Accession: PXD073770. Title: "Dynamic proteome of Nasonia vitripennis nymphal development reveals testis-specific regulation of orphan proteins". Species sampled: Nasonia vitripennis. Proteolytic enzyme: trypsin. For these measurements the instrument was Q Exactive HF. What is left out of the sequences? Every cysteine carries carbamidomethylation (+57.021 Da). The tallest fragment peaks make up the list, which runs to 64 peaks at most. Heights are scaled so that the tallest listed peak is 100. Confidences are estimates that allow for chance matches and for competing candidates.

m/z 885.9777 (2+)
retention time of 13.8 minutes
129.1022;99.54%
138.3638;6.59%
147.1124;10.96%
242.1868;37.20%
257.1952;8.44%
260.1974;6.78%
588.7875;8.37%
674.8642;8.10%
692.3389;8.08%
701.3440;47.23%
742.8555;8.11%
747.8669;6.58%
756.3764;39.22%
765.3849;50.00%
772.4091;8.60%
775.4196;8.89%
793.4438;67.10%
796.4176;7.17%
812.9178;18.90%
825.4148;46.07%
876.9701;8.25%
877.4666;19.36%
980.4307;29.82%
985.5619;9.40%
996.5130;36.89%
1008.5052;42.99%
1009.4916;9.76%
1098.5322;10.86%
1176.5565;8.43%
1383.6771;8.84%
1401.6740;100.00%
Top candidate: IKKPQHDQSGTYQIK (confidence 99%)
Precursor mass error: -0.9 ppm
Cleavages seen: 7 of 14
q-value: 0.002
Observed mass: 1769.941 Da
Residues the ladder does not order: I1-K2, P4-Q5, H6-Q8, S9-Y12
Assigned peaks:
147.1124: y1
260.1974: y2
796.4176: y7
1176.5565: y10
588.7875: y10^2
1401.6740: y12
701.3440: y12^2
765.3849: y13^2
242.1868: b2
1383.6771: b12
756.3764: b13^2
812.9178: b14^2
129.1022: y1-18
692.3389: y12-18^2
747.8669: b13-17^2
876.9701: p-18^2
877.4666: p-17^2
257.1952: int KK